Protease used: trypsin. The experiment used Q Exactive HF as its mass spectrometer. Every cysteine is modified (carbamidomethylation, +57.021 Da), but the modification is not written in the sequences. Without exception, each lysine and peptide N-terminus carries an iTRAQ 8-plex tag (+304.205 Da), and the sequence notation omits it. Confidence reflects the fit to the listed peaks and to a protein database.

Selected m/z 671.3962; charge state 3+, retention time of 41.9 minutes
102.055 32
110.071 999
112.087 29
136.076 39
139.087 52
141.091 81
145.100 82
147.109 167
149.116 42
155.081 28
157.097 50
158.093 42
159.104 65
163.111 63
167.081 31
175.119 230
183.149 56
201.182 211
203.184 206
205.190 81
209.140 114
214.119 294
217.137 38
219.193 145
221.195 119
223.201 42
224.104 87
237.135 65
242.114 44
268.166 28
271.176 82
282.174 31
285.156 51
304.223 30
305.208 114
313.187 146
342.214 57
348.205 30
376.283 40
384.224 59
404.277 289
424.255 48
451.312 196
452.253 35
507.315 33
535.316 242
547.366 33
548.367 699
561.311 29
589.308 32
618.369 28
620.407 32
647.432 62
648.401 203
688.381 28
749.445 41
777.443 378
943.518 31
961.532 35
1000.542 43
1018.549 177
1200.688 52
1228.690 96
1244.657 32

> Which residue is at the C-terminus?
Lysine [K].

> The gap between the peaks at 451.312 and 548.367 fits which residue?
The observed gap, 97.055, agrees with the residue mass of proline (P), 97.053.

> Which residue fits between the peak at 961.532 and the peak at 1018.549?
Here the gap is 57.017, a match for glycine (G) with its residue mass of 57.021.

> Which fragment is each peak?
y1+ +K = 451.312; y2+ +P = 548.367; y3+ +V = 647.432; y9++ = 618.369; b1+ +V = 404.277; b2+ +M = 535.316; b3+ +I = 648.401; b4+ +E = 777.443; b6+ +PS = 961.532; b7+ +G = 1018.549; b9+ +PI = 1228.690; b6-H2O+ = 943.518; b7-H2O+ = 1000.542; a1+ = 376.283; a2+ = 507.315; a3+ = 620.407; a4+ = 749.445; a9+ = 1200.688; int(GP) = 155.081; int(HV-CO) = 209.140; int(HV) = 237.135; int(PSG) = 242.114; int(PSGPIH) = 589.308; imm E = 102.055; imm H = 110.071; whole tag = 305.208

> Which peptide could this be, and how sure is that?
VMIEPSGPIHVPK (0.99)

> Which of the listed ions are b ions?
b1, b2, b3, b4, b6, b7 and b9.